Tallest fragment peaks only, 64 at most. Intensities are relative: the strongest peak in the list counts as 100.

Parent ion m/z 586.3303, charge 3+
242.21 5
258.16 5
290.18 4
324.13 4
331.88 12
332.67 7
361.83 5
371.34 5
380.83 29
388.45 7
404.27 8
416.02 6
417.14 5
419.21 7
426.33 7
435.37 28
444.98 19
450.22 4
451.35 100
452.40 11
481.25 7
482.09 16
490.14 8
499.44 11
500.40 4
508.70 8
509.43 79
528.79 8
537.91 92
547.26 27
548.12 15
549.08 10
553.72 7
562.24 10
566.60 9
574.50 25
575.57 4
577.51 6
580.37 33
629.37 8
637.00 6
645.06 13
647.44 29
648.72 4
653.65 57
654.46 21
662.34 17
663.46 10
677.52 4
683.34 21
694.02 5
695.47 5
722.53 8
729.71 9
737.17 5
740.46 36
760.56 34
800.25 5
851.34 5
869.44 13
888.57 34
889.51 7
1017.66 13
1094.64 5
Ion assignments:
451.35  y1
537.91  b8²⁺
509.43  b7²⁺
653.65  b10²⁺
740.46  y4
888.57  b6
760.56  b5
580.37  y2
647.44  b4
380.83  b5²⁺
435.37  y5²⁺
683.34  y3
444.98  b6²⁺
645.06  b10-H2O²⁺
1017.66  b7
869.44  y5
452.40  y1+i
499.44  y6²⁺
629.37  b4-H2O
404.27  b1
528.79  b8-H2O²⁺
889.51  b6+i
677.52  y10²⁺
Possible identities:
#1 (+304.21)-VGSVLQEGCEK(+304.21): secure
Chemical formula: C63[13C]14H131N15[15N]4O24S
Bond coverage: 8 of 10
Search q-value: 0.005
Order not fixed by the main ion series: G2-V4

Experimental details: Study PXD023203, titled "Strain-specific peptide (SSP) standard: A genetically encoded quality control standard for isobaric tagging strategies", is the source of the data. Material from Mus musculus was analysed. Digestion of the proteins employed trypsin. Fragmentation by CID; spectra measured on Orbitrap Eclipse. Low-resolution MS/MS; allow 0.5 m/z on fragment masses.